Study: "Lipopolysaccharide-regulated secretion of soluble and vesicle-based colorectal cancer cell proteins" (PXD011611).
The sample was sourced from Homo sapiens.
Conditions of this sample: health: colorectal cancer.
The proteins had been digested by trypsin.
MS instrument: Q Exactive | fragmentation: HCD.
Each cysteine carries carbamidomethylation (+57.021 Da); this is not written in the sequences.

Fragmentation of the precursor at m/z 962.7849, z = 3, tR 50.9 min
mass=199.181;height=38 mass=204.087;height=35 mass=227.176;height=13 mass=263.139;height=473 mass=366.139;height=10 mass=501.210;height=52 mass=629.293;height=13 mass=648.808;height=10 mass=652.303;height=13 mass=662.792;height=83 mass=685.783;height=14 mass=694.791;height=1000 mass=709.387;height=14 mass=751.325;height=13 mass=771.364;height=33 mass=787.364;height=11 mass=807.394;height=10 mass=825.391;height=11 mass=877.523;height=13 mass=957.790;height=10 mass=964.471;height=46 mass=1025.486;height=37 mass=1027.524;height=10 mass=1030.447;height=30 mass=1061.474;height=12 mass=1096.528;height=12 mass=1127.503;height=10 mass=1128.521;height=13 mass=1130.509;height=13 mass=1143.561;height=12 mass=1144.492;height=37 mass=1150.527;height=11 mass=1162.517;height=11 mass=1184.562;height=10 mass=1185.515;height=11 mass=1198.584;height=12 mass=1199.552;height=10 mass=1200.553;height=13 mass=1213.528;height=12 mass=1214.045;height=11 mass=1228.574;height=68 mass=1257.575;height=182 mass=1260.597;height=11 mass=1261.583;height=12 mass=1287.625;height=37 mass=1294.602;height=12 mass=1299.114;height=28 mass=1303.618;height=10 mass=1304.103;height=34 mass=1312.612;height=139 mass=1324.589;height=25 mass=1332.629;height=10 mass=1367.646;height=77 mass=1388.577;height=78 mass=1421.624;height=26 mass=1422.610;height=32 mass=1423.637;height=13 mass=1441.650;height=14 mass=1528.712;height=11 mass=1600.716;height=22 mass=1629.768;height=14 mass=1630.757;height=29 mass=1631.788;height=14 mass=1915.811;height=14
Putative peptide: VVGDREN[Deamidated]GSDNLPSSAGSGDKPLSDPAPF
Assignment confidence: 80%
Peak identities:
mass=199.181;height=38[?] mass=204.087;height=35[?] mass=227.176;height=13[?] mass=263.139;height=473[y2] mass=366.139;height=10[?] mass=501.210;height=52[?] mass=629.293;height=13[b12++] mass=648.808;height=10[?] mass=652.303;height=13[?] mass=662.792;height=83[?] mass=685.783;height=14[?] mass=694.791;height=1000[?] mass=709.387;height=14[?] mass=751.325;height=13[?] mass=771.364;height=33[b7] mass=787.364;height=11[?] mass=807.394;height=10[?] mass=825.391;height=11[?] mass=877.523;height=13[?] mass=957.790;height=10[?] mass=964.471;height=46[?] mass=1025.486;height=37[?] mass=1027.524;height=10[?] mass=1030.447;height=30[b10] mass=1061.474;height=12[?] mass=1096.528;height=12[?] mass=1127.503;height=10[?] mass=1128.521;height=13[?] mass=1130.509;height=13[?] mass=1143.561;height=12[y11] mass=1144.492;height=37[b11] mass=1150.527;height=11[?] mass=1162.517;height=11[b24-NH3++] mass=1184.562;height=10[?] mass=1185.515;height=11[?] mass=1198.584;height=12[?] mass=1199.552;height=10[?] mass=1200.553;height=13[?] mass=1213.528;height=12[?] mass=1214.045;height=11[?] mass=1228.574;height=68[b25++] mass=1257.575;height=182[b12] mass=1260.597;height=11[?] mass=1261.583;height=12[?] mass=1287.625;height=37[y13] mass=1294.602;height=12[?] mass=1299.114;height=28[?] mass=1303.618;height=10[b27-H2O++] mass=1304.103;height=34[b27-NH3++] mass=1312.612;height=139[b27++] mass=1324.589;height=25[?] mass=1332.629;height=10[?] mass=1367.646;height=77[?] mass=1388.577;height=78[?] mass=1421.624;height=26[?] mass=1422.610;height=32[?] mass=1423.637;height=13[b14-H2O] mass=1441.650;height=14[b14] mass=1528.712;height=11[b15] mass=1600.716;height=22[?] mass=1629.768;height=14[y17] mass=1630.757;height=29[?] mass=1631.788;height=14[?] mass=1915.811;height=14[b20]